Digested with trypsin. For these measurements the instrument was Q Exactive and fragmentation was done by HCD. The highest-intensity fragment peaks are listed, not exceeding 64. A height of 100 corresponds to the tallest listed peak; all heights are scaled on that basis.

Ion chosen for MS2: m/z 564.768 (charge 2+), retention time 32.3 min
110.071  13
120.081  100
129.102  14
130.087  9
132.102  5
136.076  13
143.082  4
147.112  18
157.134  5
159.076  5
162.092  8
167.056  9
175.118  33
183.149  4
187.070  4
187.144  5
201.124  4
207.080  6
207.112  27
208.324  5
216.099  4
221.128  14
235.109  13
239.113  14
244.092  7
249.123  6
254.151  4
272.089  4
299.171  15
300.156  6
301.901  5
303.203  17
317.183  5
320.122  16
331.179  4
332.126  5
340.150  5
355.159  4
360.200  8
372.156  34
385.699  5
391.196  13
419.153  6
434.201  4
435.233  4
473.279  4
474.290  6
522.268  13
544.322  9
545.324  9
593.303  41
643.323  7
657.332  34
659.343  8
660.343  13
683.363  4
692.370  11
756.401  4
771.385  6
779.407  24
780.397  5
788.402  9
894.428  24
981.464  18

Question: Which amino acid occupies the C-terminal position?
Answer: R, that is, arginine.

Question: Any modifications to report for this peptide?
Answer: Modifications to report: none.

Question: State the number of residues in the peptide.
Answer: 10 residues in total.

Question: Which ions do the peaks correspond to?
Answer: immonium F = 120.08, internal AA = 143.08, y1 = 175.12, a2 = 207.11, b2 = 235.11, b3-H2O = 332.13, b4-H2O = 419.15, y3-NH3 = 434.20, y4 = 522.27, y5 = 593.30, y6 = 692.37, y7 = 779.41, y8 = 894.43, y9 = 981.46

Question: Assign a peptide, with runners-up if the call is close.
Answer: FSDSVAAFER (firm, 99%)

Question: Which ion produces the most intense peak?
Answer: m/z 120.081 is identified as immonium F, representing the immonium ion of phenylalanine.